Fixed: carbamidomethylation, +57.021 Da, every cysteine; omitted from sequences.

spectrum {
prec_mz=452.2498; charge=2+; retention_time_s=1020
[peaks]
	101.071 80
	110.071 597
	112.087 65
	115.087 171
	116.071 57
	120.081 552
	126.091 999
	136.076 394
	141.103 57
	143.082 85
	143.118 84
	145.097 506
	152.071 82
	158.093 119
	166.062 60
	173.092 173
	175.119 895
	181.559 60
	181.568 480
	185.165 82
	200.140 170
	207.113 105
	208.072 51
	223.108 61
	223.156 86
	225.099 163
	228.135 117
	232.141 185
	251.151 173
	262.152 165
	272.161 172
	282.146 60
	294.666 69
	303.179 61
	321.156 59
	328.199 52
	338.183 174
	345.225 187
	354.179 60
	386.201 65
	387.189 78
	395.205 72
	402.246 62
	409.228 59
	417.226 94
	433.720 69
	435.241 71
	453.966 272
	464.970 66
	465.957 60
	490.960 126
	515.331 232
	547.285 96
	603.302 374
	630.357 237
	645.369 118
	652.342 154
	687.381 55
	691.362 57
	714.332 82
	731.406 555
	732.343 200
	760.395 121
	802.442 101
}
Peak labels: 175.119 y1 | 232.141 y2 | 345.225 y3 | 515.331 y4 | 630.357 y5 | 731.406 y6 | 802.442 y7 | 173.092 b2 | 158.093 y1-NH3 | 328.199 y3-NH3 | 145.097 a2 | 387.189 int. TDK(ac) | 112.087 imm. R-NH3 | 126.091 imm. K(ac)-NH3 | 143.118 imm. K(ac)
Candidate: TATDK(ac)IGR [0.99]
Mods: acetylation on K5 | Calculated mass: 902.4821 Da | Precursor error: +3.2 ppm | Explained intensity: 40% | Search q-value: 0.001 | Taxon: Saccharomyces cerevisiae | Measured neutral mass: 902.485 Da | Order not fixed by the main ion series: none

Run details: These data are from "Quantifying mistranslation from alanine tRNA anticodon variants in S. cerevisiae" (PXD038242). The biological source of the sample is Saccharomyces cerevisiae. Sample conditions: material: cells; medium: medium lacking leucine and uracil. Digested with trypsin. Recorded with HCD fragmentation (instrument: Orbitrap Eclipse).